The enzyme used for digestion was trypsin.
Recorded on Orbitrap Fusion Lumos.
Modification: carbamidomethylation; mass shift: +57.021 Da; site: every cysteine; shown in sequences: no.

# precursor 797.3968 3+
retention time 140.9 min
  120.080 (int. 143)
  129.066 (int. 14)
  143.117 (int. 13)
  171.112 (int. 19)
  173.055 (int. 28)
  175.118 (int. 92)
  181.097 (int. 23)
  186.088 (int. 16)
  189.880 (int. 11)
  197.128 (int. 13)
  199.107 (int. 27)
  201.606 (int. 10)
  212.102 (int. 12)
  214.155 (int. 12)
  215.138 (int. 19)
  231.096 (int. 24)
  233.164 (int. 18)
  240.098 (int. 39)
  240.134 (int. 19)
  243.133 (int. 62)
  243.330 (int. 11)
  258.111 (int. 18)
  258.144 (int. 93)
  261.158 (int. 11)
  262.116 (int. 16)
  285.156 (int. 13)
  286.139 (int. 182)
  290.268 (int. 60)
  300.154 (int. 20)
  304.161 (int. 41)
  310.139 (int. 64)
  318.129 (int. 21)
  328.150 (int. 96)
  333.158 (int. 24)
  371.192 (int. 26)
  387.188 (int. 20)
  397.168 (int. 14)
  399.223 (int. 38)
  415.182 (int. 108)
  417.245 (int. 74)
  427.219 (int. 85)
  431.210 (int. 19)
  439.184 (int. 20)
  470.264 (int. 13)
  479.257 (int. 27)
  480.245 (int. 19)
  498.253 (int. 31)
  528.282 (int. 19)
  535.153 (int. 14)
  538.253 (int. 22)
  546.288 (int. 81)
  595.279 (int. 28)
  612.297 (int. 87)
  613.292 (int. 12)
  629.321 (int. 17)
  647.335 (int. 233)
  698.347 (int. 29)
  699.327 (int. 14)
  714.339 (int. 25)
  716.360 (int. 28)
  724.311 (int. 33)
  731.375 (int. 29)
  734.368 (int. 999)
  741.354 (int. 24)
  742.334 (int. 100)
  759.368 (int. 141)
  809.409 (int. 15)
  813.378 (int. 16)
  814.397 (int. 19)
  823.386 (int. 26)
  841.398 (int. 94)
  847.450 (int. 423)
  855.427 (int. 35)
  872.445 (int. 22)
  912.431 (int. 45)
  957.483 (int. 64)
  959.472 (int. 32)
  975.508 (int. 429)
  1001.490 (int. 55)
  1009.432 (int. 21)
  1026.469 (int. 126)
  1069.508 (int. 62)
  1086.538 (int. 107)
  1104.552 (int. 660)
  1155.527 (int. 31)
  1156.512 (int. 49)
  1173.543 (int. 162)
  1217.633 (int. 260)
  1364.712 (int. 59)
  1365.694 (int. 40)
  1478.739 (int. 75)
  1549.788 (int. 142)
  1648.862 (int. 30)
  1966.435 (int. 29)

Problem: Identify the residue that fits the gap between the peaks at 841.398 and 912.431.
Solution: The two peaks differ by 71.033; this matches alanine (A), residue mass 71.037.

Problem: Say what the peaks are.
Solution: 175.118 is y1 +R; 304.161 is y2 +E; 417.245 is y3 +I; 546.288 is y4 +E; 647.335 is y5 +T; 734.368 is y6 +S; 847.450 is y7 +L; 975.508 is y8 +Q; 1104.552 is y9 +E; 1217.633 is y10 +L; 1364.712 is y11 +F; 1478.739 is y12 +N; 1549.788 is y13 +A; 1648.862 is y14 +V; 173.055 is b2 +N[Deamidated]G; 286.139 is b3 +L; 415.182 is b4 +E; 841.398 is b8; 912.431 is b9 +A; 1026.469 is b10 +N; 1173.543 is b11 +F; 528.282 is y4-H2O; 629.321 is y5-H2O; 716.360 is y6-H2O; 479.257 is y8-H2O 2+; 1086.538 is y9-H2O; 397.168 is b4-H2O; 724.311 is b7-H2O; 823.386 is b8-H2O; 1155.527 is b11-H2O; 1156.512 is b11-NH3; 258.144 is a3; 387.188 is a4; 143.117 is GL-CO internal; 171.112 is GL internal; 181.097 is PT-H2O internal; 186.088 is AN internal; 199.107 is PT internal; 215.138 is LE-CO internal; 231.096 is TE internal; 233.164 is FL-CO internal; 243.133 is LE internal; 261.158 is FL internal; 262.116 is NF internal; 285.156 is VAN internal; 300.154 is GLE internal; 310.139 is EPT-H2O internal; 318.129 is STE internal; 328.150 is EPT internal; 333.158 is ANF internal; 371.192 is LEQ internal; 427.219 is PTEV internal; 431.210 is LSTE internal; 498.253 is PTEVA internal; 612.297 is PTEVAN internal; 120.080 is imm(F)

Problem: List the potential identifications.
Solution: N[Deamidated]GLEPTEVANFLEQLSTEIER (very strong, 99%)

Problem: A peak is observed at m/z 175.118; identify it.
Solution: m/z 175.118 is due to y1, that is, the last residue (R), charge 1+.

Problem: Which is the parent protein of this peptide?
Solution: Cell division protein DivIVA (TMSFP482_10780, A0A5S9I3V9), residues 18 to 38 (not unique: other genes encoding it, 4).